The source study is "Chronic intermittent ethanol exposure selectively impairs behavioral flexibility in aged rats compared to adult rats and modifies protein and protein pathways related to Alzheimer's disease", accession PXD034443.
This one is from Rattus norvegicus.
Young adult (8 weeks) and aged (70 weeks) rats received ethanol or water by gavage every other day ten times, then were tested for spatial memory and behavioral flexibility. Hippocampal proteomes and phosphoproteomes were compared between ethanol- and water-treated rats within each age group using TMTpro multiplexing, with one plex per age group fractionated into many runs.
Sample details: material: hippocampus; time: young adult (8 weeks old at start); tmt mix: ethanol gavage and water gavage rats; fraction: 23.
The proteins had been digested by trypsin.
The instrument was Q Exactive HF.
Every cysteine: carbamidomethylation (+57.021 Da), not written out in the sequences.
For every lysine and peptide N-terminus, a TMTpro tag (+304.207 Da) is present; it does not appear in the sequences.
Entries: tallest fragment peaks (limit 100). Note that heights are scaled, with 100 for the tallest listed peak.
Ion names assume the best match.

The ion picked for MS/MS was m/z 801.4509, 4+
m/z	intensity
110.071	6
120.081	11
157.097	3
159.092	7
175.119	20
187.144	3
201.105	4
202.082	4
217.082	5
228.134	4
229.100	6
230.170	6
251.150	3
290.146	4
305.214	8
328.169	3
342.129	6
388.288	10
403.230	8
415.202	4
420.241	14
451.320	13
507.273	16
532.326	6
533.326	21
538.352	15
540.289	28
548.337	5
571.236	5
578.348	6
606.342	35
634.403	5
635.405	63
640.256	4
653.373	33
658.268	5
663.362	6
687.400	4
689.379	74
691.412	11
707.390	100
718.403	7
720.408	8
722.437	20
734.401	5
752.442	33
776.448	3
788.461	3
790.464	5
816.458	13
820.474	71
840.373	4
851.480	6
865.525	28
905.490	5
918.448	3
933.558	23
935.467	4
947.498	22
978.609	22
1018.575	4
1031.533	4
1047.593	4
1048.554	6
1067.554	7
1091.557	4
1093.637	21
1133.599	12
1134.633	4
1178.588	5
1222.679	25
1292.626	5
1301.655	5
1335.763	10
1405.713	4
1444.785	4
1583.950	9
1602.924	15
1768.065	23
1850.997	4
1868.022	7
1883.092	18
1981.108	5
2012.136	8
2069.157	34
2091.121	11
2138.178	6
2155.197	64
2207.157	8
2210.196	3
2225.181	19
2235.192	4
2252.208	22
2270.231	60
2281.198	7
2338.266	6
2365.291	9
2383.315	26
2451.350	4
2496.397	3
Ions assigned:
175.119 → y1+
290.146 → y2+
403.230 → y3+
540.289 → y4+
653.373 → y5+
752.442 → y6+
865.525 → y7+
978.609 → y8+
1093.637 → y9+
1222.679 → y10+
1335.763 → y11+
1768.065 → y12+
1883.092 → y13+
2012.136 → y14+
2069.157 → y15+
2270.231 → y17+
2383.315 → y18+
2496.397 → y19+
420.241 → b1+
507.273 → b2+
606.342 → b3+
707.390 → b4+
820.474 → b5+
933.558 → b6+
1047.593 → b7+
1134.633 → b8+
1868.022 → b12+
1981.108 → b13+
2225.181 → b15+
2338.266 → b16+
2451.350 → b17+
2138.178 → y16-H2O+
2252.208 → y17-H2O+
2365.291 → y18-H2O+
689.379 → b4-H2O+
1850.997 → b12-NH3+
2207.157 → b15-H2O+
578.348 → a3+
202.082 → NS internal
228.134 → LN internal
251.150 → LH internal
548.337 → DK internal
734.401 → GEDK internal
790.464 → EDKI internal
110.071 → immonium H
305.214 → intact tag
Proposed peptides:
- DSVTILNSGEDKIEDILVLHLDR | secure, 99%
Modified residues: only the fixed ones; Molecular formula: C128[13C]14H238N32[15N]4O46; Error: +0.1 ppm; Share of listed intensity explained: 64%; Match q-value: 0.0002; Source protein: Inositol polyphosphate 5-phosphatase OCRL (Ocrl, D3ZGS3); Protein's organism: Rattus norvegicus; Observed mass: 3201.774 Da; Order taken from the database: none